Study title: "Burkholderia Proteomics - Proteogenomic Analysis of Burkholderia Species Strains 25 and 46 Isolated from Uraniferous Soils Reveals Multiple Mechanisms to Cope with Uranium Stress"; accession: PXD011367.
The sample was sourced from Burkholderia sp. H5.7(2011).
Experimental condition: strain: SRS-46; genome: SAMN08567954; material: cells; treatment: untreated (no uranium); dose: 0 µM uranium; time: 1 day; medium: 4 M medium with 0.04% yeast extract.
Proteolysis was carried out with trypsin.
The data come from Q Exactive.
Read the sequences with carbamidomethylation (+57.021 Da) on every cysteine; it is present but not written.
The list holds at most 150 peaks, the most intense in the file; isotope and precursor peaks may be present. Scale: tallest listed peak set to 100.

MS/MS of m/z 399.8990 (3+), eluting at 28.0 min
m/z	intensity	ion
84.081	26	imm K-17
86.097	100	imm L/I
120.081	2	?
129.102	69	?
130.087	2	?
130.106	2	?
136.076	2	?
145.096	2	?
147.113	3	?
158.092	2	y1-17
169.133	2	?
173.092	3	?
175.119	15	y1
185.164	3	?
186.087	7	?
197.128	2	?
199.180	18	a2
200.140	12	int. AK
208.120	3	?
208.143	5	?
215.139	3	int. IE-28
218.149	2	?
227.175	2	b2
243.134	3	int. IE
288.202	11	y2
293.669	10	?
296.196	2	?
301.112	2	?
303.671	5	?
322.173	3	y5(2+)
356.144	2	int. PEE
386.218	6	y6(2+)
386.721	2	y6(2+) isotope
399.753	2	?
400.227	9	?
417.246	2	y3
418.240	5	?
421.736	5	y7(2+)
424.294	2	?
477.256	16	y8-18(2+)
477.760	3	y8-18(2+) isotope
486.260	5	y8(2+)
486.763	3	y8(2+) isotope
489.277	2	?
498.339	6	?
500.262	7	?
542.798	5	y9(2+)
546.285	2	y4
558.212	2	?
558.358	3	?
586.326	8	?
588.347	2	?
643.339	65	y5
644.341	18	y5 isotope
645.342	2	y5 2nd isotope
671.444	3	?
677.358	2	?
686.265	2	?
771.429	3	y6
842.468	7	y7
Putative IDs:
#1 LIEAKPEELR, 0.50
#2 IIEAKPEELR, 0.50
The sequence fits with Ile and with Leu.
Precursor neutral mass: 1196.675 Da